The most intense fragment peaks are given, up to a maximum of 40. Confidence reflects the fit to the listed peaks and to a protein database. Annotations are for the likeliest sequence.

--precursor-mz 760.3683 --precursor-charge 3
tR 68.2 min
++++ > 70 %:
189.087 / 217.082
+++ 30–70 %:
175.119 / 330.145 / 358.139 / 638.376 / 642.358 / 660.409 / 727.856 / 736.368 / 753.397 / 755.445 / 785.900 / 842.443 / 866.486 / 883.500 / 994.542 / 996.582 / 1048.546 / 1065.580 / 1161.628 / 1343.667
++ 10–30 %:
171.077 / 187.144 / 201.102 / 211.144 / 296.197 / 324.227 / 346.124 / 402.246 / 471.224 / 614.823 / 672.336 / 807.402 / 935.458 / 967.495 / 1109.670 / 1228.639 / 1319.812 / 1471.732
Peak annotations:
175.12,y1 +R
402.25,y3 +QV
638.38,y5 +HV
753.40,y6 +D
866.49,y7 +L
994.54,y8 +Q
1065.58,y9 +A
1228.64,y10 +Y
614.82,y10++
1343.67,y11 +D
672.34,y11++
1471.73,y12 +Q
736.37,y12++
785.90,y13++ +V
842.44,y14++ +L
967.50,y16++ +SY
217.08,b2 +SE
346.12,b3 +E
1048.55,y9-NH3
727.86,y12-NH3++
189.09,a2
Peptide: SEESYLVQDYAQLDHVQVR (99%)
Mods: none
Elemental formula: C99H151N27O35
Monoisotopic mass: 2278.0866 Da
Bonds covered: 14 of 18
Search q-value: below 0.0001
From protein: Rho guanine nucleotide exchange factor 16 (Arhgef16, Q3U5C8)
Position in protein: 546-564
Protein's organism: Mus musculus
Precursor neutral mass: 2278.083 Da
Probably mixed in: AKPLILQLPIGEAR, 2+, precursor 759.97. Ions: y6 642.36, y7 755.45, y8 883.50, y9 996.58, y10 1109.67, y12 1319.81

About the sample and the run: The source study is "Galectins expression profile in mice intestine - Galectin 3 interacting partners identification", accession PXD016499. The sample was obtained from Mus musculus. Digestion: trypsin. How were the ions fragmented? By HCD.